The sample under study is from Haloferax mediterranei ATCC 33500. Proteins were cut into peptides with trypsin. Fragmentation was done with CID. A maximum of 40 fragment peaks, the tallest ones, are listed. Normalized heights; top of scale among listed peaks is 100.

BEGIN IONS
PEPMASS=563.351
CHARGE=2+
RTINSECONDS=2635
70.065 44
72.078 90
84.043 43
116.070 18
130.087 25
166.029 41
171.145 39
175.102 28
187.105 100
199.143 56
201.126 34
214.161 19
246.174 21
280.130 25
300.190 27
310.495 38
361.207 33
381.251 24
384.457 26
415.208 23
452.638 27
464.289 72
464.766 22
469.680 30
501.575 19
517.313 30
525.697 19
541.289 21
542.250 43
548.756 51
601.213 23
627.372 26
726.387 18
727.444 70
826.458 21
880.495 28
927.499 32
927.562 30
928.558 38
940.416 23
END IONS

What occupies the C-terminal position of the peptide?
Lysine, written K.

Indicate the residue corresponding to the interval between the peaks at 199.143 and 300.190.
Observed 101.047, residue mass 101.048, matched to threonine (T).

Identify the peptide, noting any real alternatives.
1) VVTVPLRDVK 0.95

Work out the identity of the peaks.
{"361.207": "y3", "517.313": "y4", "727.444": "y6", "927.562": "y8", "464.289": "y8++", "199.143": "b2", "300.190": "b3", "130.087": "y1-NH3", "381.251": "b4-H2O", "70.065": "imm P", "72.078": "imm V"}

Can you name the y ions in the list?
y3, y4, y6 and y8.